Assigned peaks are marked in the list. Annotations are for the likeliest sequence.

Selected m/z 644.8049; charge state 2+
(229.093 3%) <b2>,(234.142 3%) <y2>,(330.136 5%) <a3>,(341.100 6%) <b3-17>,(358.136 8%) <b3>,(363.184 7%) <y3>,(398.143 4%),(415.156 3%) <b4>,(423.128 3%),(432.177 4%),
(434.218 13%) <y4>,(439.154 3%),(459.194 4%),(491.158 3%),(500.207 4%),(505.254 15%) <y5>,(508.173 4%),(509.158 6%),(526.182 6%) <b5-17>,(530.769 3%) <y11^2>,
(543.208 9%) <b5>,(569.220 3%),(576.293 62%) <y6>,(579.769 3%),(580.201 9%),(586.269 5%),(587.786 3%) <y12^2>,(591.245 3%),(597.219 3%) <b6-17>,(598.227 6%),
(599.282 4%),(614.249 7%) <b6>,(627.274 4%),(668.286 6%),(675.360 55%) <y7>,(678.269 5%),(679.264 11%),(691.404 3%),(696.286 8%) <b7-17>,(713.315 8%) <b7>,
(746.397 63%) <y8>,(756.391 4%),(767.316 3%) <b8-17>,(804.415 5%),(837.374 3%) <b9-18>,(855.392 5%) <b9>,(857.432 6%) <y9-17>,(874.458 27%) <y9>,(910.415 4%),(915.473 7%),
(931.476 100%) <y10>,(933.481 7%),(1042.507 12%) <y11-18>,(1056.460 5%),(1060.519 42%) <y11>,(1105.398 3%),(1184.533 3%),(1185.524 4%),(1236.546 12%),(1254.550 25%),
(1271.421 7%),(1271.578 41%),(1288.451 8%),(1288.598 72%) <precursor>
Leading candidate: NNEGQAVAAAESK
Estimated probability: 99%
Error: -8.0 ppm | Intensity explained: 71% | Bonds covered: 11 of 12 | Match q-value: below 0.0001 | Source protein: peptidylprolyl isomerase (PDIGIT_LOCUS8617, A0A9W4UJS7) | Precursor neutral mass: 1287.595 Da | Order taken from the database: S12-K13

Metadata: The sample was taken from Periconia digitata. Conditions of this sample: strain: Y3 (CNCM I-4278); material: mycelium. Protease for the digest: trypsin. The experiment used timsTOF Pro as its mass spectrometer.